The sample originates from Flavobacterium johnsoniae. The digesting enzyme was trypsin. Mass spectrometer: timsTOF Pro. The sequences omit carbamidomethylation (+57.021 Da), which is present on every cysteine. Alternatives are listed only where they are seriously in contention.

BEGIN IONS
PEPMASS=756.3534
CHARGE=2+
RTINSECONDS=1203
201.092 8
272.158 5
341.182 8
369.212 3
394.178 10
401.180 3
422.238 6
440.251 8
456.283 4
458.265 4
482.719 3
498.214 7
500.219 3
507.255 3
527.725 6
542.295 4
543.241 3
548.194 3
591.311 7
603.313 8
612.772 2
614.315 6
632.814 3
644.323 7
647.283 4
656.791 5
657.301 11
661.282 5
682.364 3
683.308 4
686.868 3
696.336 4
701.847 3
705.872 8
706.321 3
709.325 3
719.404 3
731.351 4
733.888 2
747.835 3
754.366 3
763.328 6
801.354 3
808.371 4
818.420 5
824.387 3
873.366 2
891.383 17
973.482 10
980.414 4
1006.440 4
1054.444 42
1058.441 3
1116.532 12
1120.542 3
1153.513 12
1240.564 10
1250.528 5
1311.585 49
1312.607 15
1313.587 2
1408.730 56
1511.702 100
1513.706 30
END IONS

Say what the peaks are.
272.158 b3, 341.182 b4-H2O, 394.178 y3, 440.251 b5-H2O, 458.265 b5, 498.214 int(CSHI), 507.255 y4, 527.725 y8(2+), 548.194 int(YCSH), 603.313 b6-H2O, 644.323 y5, 647.283 y11-H2O(2+), 683.308 b12(2+), 731.351 y6, 747.835 p-NH3(2+), 873.366 y7-H2O, 891.383 y7, 1054.444 y8, 1153.513 y9, 1240.564 y10, 1311.585 y11, 1511.702 p

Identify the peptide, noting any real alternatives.
#1 TVASVYCSHICSK (firm, 99%)

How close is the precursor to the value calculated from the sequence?
Calculated m/z: 756.3527; error: +0.9 ppm.

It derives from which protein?
Helix-turn-helix domain-containing protein (Fjoh_2632, A5FGL2), residues 19 to 31.

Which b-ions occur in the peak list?
b3, b5 and b12.